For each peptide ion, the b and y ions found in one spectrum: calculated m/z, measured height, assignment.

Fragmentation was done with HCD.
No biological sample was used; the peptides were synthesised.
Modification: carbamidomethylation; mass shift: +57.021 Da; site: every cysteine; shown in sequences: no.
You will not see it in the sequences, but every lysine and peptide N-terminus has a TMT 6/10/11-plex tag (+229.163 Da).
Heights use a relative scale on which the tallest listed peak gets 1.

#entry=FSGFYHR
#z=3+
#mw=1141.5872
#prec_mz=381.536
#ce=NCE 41
m/z (Th)           Relative intensity label
156.593            0.140              y2(2+)
175.119            1.000              y1
312.178            0.480              y2
377.239            0.540              b1
464.271            0.590              b2
475.241            0.300              y3
521.292            0.500              b3
622.310            0.040              y4
668.361            0.030              b4
679.331            0.030              y5
$$$$

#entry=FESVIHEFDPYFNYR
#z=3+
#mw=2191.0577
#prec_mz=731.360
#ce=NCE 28
m/z (Th)           Relative intensity label
175.119            0.030              y1
338.182            0.020              y2
377.239            0.010              b1
430.208            0.050              y6(2+)
452.225            0.030              y3
471.766            0.560              b6(2+)
506.281            0.020              b2
536.287            0.840              b7(2+)
593.313            0.040              b3
599.294            0.030              y4
609.821            0.200              b8(2+)
667.335            1.000              b9(2+)
692.382            0.240              b4
694.307            0.270              y10(2+)
715.861            0.030              b10(2+)
750.849            0.020              y11(2+)
762.357            0.030              y5
797.393            0.020              b11(2+)
805.466            0.500              b5
843.899            0.010              y13(2+)
859.410            0.720              y6
870.927            0.020              b12(2+)
927.949            0.020              b13(2+)
942.525            0.020              b6
974.437            0.130              y7
1121.505           0.190              y8
1250.548           0.130              y9
1387.607           0.020              y10
$$$$

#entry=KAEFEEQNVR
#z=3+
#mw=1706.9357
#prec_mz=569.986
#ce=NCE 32
m/z (Th)           Relative intensity label
175.119            0.550              y1
274.187            0.080              y2
294.218            0.220              b1(2+)
329.736            0.180              b2(2+)
388.230            0.040              y3
394.258            0.660              b3(2+)
467.792            0.180              b4(2+)
516.289            0.290              y4
532.313            0.570              b5(2+)
587.428            0.020              b1
596.834            0.760              b6(2+)
645.331            0.260              y5
660.864            0.640              b7(2+)
717.885            1.000              b8(2+)
767.419            0.450              b9(2+)
774.374            0.160              y6
787.508            0.030              b3
921.442            0.350              y7
1050.485           0.090              y8
1121.522           0.180              y9
1192.661           0.030              b6
$$$$

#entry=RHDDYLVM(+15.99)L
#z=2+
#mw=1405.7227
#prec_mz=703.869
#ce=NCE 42
m/z (Th)           Relative intensity label
132.102            0.010              y1
279.137            0.070              y2
377.196            1.000              b4(2+)
378.206            0.010              y3
386.271            0.080              b1
458.727            0.350              b5(2+)
515.269            0.240              b6(2+)
523.330            0.020              b2
564.804            0.040              b7(2+)
638.357            0.070              b3
753.384            0.240              b4
916.447            0.130              b5
1029.531           0.080              b6
1128.600           0.020              b7
$$$$

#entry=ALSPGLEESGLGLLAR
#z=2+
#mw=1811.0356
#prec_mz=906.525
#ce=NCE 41
m/z (Th)           Relative intensity label
175.119            0.370              y1
246.156            0.070              y2
301.207            1.000              b1
359.240            0.060              y3
414.291            0.580              b2
472.324            0.050              y4
501.323            0.500              b3
529.346            0.060              y5
642.430            0.030              y6
655.398            0.170              b5
699.451            0.090              y7
768.482            0.170              b6
786.483            0.250              y8
915.526            0.170              y9
1026.567           0.060              b8
1044.568           0.090              y10
1113.599           0.030              b9
1157.652           0.040              y11
1170.620           0.090              b10
1214.674           0.100              y12
1283.704           0.020              b11
1311.727           0.330              y13
1340.726           0.050              b12
1398.759           0.140              y14
1453.810           0.010              b13
1511.843           0.080              y15
$$$$

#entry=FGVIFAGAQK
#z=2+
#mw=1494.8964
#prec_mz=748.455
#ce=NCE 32
m/z (Th)           Relative intensity label
376.276            0.470              y1
377.239            0.450              b1
434.260            0.410              b2
504.334            0.270              y2
533.328            1.000              b3
575.371            0.160              y3
632.393            0.600              y4
646.413            0.720              b4
703.430            0.540              y5
793.481            0.350              b5
850.498            0.600              y6
864.518            0.240              b6
921.540            0.100              b7
963.582            0.400              y7
992.577            0.100              b8
1062.651           0.060              y8
1119.672           0.230              y9
$$$$